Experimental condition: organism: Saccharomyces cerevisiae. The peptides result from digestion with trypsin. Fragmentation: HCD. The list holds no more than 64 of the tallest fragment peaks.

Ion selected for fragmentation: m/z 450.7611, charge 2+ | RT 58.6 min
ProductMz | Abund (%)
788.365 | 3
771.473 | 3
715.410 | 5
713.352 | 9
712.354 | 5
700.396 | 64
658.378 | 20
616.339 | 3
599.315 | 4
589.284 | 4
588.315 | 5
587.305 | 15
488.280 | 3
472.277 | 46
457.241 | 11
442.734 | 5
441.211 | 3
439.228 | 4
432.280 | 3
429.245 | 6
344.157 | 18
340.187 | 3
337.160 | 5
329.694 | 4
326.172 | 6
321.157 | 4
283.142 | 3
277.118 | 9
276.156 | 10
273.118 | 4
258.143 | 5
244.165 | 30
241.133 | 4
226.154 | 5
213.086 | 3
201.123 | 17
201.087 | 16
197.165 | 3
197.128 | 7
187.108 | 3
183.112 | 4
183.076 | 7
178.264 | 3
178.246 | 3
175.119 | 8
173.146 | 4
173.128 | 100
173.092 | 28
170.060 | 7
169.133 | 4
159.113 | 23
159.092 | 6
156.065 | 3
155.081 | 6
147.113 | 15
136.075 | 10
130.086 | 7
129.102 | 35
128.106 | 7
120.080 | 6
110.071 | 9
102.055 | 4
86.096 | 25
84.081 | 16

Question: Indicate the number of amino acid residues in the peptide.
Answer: Its length is 9 residues.

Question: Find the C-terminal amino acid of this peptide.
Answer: It is lysine (K).

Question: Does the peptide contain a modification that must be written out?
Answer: The answer is no.

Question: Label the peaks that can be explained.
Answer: 84.081 = imm K-NH3, 86.096 = imm L/I, 129.102 = y1-H2O, 130.086 = y1-NH3, 147.113 = y1, 173.128 = a2, 183.112 = b2-H2O, 201.123 = b2, 226.154 = y2-H2O, 244.165 = y2, 258.143 = b3, 273.118 = int(GSQ), 344.157 = int(GSQA), 700.396 = y7

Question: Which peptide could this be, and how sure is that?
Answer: SIGSQALPK - 0.95